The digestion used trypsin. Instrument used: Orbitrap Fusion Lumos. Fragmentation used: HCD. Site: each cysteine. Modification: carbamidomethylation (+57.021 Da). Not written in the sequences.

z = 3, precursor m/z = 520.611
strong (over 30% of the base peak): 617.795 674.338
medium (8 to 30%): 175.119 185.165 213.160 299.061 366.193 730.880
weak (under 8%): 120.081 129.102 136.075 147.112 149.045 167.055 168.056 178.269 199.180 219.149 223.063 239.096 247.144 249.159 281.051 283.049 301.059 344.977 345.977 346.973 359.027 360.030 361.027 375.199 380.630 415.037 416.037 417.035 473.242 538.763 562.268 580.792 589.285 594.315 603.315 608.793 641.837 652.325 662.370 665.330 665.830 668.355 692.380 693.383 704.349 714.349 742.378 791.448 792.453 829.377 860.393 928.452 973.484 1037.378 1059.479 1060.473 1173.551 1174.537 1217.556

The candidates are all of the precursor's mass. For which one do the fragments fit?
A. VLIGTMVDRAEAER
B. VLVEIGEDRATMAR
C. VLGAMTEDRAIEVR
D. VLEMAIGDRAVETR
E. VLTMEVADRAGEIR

A fits best. A count of matched b and y ions gives 10 for A, 4 for B, 5 for C, 5 for D and 4 for E.

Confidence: confident, 99%
Peak assignments: 175.119 (y1) | 375.199 (y3) | 366.193 (y6^2) | 473.242 (y8^2) | 538.763 (y9^2) | 589.285 (y10^2) | 617.795 (y11^2) | 674.338 (y12^2) | 730.880 (y13^2) | 213.160 (b2) | 714.349 (y6-NH3) | 829.377 (y7-NH3) | 928.452 (y8-NH3) | 1059.479 (y9-NH3) | 1217.556 (y11-NH3) | 608.793 (y11-H2O^2) | 665.330 (y12-H2O^2) | 665.830 (y12-NH3^2) | 185.165 (a2)